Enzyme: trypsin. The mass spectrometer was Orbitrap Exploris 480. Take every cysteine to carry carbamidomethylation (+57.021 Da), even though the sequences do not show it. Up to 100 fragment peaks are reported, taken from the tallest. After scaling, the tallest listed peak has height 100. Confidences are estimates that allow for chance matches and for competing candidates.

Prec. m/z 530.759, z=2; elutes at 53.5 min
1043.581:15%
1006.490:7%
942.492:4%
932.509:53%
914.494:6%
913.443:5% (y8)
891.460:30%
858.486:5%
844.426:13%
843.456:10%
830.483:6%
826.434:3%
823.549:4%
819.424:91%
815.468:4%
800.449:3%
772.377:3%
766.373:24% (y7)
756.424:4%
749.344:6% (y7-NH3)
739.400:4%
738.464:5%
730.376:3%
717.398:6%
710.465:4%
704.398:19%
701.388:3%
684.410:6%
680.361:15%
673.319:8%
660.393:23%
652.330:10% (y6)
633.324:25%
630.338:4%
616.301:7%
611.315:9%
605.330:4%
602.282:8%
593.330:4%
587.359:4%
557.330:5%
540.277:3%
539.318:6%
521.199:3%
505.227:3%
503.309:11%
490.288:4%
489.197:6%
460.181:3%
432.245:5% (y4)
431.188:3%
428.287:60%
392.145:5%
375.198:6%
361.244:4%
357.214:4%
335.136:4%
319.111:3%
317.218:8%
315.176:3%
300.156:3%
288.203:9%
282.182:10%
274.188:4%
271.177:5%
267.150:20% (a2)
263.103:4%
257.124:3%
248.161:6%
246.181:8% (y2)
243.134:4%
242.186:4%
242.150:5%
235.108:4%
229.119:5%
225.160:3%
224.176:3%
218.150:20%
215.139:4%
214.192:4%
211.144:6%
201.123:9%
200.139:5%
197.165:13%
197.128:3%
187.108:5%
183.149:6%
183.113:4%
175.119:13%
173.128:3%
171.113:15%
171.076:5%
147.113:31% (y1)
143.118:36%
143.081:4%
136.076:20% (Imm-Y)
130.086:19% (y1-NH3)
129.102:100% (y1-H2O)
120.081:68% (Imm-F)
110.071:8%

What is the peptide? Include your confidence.
1) FFNGYADVK | firm
Probably co-isolated: KIDFEPLAK/2 at m/z 530.81, with y2 218.150, b2 242.186, b3 357.214, y4 428.287, y5 557.330, b5 633.324, y6 704.398, b6 730.376, y7 819.424, b7 843.456, b8 914.494, y8 932.509